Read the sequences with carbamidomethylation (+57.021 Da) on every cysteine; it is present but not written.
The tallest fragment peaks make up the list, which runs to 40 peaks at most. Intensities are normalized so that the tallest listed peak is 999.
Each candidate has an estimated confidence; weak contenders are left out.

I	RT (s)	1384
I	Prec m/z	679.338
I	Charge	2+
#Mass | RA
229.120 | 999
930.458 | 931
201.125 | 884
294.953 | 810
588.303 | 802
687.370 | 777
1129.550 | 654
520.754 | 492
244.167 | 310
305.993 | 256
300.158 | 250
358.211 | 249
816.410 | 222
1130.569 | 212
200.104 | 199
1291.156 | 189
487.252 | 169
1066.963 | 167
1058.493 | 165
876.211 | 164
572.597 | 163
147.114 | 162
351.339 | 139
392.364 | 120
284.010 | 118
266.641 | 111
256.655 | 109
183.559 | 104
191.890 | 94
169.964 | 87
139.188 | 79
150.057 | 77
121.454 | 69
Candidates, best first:
- VEAQNEVTENPK | 99%
Mods: none; Calculated mass: 1356.6521 Da; Matched intensity: 69%; Taxon: Homo sapiens
Labelled peaks: 147.114 y1; 200.104 int. AQ; 201.125 a2; 229.120 b2; 244.167 y2; 300.158 b3; 358.211 y3; 487.252 y4; 520.754 y9-H2O^2; 588.303 y5; 687.370 y6; 816.410 y7; 930.458 y8; 1129.550 y10

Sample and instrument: The origin of the sample is Homo sapiens. Note that fragmentation was by HCD.